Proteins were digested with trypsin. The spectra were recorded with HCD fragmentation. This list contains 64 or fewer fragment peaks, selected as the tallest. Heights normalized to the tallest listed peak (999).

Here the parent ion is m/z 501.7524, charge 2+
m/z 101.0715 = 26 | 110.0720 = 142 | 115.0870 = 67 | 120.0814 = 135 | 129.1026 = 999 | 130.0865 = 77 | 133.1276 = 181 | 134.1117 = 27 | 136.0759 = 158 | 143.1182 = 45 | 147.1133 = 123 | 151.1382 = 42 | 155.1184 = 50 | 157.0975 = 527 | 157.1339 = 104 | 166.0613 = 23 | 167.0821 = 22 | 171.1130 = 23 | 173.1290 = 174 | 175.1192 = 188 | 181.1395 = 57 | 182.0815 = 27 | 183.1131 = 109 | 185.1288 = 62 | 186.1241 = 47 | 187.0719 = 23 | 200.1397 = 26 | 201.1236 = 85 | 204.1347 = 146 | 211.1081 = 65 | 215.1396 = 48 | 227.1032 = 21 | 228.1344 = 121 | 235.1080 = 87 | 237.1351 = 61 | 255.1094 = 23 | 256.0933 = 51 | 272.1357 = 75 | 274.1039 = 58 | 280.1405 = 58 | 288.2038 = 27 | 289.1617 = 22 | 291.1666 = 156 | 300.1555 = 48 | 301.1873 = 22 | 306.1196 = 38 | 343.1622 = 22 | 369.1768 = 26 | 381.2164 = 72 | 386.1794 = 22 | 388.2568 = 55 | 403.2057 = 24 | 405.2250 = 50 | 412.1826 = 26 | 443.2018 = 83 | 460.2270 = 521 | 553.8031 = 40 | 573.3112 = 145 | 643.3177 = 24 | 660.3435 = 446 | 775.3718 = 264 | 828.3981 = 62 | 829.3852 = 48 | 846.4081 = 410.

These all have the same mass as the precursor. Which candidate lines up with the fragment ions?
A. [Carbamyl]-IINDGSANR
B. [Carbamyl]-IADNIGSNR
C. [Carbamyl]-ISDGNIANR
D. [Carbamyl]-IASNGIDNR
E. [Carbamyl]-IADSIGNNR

[Carbamyl]-IADSIGNNR, labeled E. Match counts for b and y ions: 5 for A, 9 for B, 5 for C, 7 for D and 11 for E.

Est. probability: 0.99
Peak assignments:
175.1192 y(1)
289.1617 y(2)
403.2057 y(3)
460.2270 y(4)
573.3112 y(5)
660.3435 y(6)
775.3718 y(7)
846.4081 y(8)
157.0975 b(1)
228.1344 b(2)
343.1622 b(3)
272.1357 y(2)-NH3
386.1794 y(3)-NH3
443.2018 y(4)-NH3
643.3177 y(6)-NH3
829.3852 y(8)-NH3
412.1826 b(4)-H2O
129.1026 a(1)
200.1397 a(2)
143.1182 int. IG-CO
171.1130 int. IG
173.1290 int. SI-CO
183.1131 int. SI-H2O
187.0719 int. AD
201.1236 int. SI
256.0933 int. ADS-H2O
274.1039 int. ADS